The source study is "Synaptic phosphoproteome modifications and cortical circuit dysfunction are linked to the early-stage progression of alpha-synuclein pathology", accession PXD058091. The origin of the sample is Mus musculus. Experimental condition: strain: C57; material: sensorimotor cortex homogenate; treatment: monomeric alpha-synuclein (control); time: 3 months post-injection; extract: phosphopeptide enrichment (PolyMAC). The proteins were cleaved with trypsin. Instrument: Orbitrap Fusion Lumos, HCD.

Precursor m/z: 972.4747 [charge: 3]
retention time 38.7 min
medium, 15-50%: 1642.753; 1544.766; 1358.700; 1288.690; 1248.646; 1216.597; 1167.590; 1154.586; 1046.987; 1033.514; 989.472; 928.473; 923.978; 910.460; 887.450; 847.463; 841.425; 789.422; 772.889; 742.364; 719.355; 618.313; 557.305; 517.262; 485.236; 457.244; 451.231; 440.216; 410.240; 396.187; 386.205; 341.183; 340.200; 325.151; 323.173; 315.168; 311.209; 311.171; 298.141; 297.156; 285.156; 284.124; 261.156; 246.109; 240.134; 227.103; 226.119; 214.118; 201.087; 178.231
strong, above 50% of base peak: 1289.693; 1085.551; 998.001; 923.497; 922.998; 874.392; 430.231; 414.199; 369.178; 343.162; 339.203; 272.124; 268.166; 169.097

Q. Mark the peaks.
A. y4 = 430.23; y5 +S = 517.26; y6 +T = 618.31; y7 +T = 719.36; y9 +PA = 887.45; y11 +PT = 1085.55; y16 = 1642.75; y21²⁺ = 1046.99; b2 +AE = 201.09; b3 +A = 272.12; b4 +A = 343.16; b5 +A = 414.20; b6 +A = 485.24; y3-H2O = 315.17; y16-H3PO4 = 1544.77; y16-H3PO4²⁺ = 772.89; y21-H3PO4²⁺ = 998.00; y22-H3PO4²⁺ = 1033.51; b4-H2O = 325.15; b5-H2O = 396.19; a5 = 386.21; a6 = 457.24; int(AAA) = 214.12; int(APG) = 226.12; int(AAP) = 240.13; int(PAV) = 268.17; int(PGE) = 284.12; int(AAAA) = 285.16; int(PAQ) = 297.16; int(AAAP) = 311.17; int(APGP) = 323.17; int(APAV) = 339.20; int(PGPAQ) = 451.23

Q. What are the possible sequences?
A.
#1 AEAAAAPAVAPGPAQPGHVS[+79.9663]PTPATTSPGEK, 98%

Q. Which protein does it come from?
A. Numb-like protein (Numbl, O08919), residues 244 to 274.

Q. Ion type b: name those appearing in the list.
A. b2, b3, b4, b5 and b6.

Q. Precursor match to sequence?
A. Taking 972.4693 as the calculated m/z, the error equals +5.5 ppm.